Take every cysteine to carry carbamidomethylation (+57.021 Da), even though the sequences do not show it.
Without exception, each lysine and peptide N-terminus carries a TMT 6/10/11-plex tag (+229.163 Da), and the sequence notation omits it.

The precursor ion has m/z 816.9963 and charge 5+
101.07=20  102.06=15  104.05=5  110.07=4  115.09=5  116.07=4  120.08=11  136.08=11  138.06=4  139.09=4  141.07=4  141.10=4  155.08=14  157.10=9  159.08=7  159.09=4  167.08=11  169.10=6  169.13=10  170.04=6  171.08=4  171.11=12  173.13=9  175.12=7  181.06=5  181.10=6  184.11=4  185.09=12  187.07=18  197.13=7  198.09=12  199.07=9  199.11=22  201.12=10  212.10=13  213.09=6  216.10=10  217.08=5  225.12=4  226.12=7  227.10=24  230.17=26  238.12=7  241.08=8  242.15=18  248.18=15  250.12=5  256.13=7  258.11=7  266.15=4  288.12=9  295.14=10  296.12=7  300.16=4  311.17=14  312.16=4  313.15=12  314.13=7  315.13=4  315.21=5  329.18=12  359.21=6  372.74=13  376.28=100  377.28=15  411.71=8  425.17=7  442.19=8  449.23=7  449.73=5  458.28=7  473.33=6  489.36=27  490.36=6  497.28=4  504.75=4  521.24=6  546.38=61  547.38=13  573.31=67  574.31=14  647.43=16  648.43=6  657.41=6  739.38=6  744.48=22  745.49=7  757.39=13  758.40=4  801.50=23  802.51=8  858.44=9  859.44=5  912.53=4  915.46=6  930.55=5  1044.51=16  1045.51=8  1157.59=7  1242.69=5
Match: no confident match

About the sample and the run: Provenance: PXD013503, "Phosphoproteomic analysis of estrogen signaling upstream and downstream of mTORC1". Source organism: Homo sapiens. Sample details: strain: MCF-7; material: cells; mixed conditions: estrogen; estrogen plus rapamycin. Instrument of acquisition: Q Exactive. Fragments were measured at unit resolution, so match them within 0.5 m/z.